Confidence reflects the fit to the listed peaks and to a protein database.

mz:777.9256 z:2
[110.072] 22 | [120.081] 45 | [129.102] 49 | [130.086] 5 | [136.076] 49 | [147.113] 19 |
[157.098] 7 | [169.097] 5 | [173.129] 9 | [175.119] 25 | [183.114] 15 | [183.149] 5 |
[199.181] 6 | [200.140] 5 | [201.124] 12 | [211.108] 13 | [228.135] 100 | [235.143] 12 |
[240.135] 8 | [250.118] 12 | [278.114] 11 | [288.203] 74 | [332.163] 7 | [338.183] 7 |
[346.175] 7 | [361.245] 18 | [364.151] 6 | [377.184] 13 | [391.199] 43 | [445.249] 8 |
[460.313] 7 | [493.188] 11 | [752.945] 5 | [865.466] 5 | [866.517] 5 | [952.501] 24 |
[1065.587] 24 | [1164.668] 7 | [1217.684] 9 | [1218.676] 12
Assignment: INYVISFEEVTLK
Confidence: almost certain
Modified residues: none | Elemental formula: C73H115N15O22 | Calculated monoisotopic mass: 1553.8341 Da | Intensity explained: 67% | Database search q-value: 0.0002 | Measured neutral mass: 1553.837 Da | Residues whose order the peaks leave open: I1-N2, F7-E9, T11-L12
Peak identities:
* 120.081 = immonium F
* 129.102 = y1-H2O
* 130.086 = y1-NH3
* 136.076 = immonium Y
* 147.113 = y1
* 173.129 = int. IS-CO
* 183.114 = int. IS-H2O
* 200.140 = a2
* 201.124 = int. IS
* 211.108 = b2-NH3
* 228.135 = b2
* 250.118 = int. NY-CO
* 278.114 = int. NY
* 361.245 = y3
* 364.151 = int. SFE
* 377.184 = int. NYV
* 391.199 = b3
* 460.313 = y4
* 865.466 = y7
* 952.501 = y8
* 1065.587 = y9

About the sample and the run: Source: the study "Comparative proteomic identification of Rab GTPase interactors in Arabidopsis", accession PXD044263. This sample is of Arabidopsis thaliana origin. The study sought candidate interactors of post-Golgi Rab GTPases in Arabidopsis roots. GFP-tagged RAB-A5c, RAB-A2a and RAB-G3f were pulled down with anti-GFP beads from crosslinked microsomes, with untagged wild-type Col-0 plants as control, about three replicates per line. Interactor lists were ranked by comparing the proteomes. The protease used was trypsin. Spectrometer: Q Exactive.